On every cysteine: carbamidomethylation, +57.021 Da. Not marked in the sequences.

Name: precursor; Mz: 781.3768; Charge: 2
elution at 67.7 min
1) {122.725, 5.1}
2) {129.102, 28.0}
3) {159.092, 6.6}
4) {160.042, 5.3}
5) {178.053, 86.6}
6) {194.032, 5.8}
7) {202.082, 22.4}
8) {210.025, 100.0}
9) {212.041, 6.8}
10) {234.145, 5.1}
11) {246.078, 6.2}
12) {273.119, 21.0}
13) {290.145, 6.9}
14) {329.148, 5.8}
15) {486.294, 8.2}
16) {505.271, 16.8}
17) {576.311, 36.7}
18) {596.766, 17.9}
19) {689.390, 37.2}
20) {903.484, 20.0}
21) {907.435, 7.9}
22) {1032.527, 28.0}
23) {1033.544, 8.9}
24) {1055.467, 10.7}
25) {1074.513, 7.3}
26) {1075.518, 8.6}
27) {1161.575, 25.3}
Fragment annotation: b2 (202.082); b3 (273.119); y5 (505.271); y6 (576.311); y7 (689.390); y9 (903.484); y10 (1032.527); y11 (1161.575)
ID: SNAQEEDVIAGSSVR (secure)
Mods: none
Elemental formula: C62H104N20O27
Theoretical neutral mass: 1560.7380 Da
Neutral mass: 1560.739 Da
Stretches of unproven order: S1-N2, D7-V8, G11-R15

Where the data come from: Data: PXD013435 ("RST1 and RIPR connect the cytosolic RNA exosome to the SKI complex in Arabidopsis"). The sample was sourced from Arabidopsis thaliana. Sample details: strain: Col-0; material: flower buds. Proteolytic enzyme: trypsin. Acquisition was done on Q Exactive.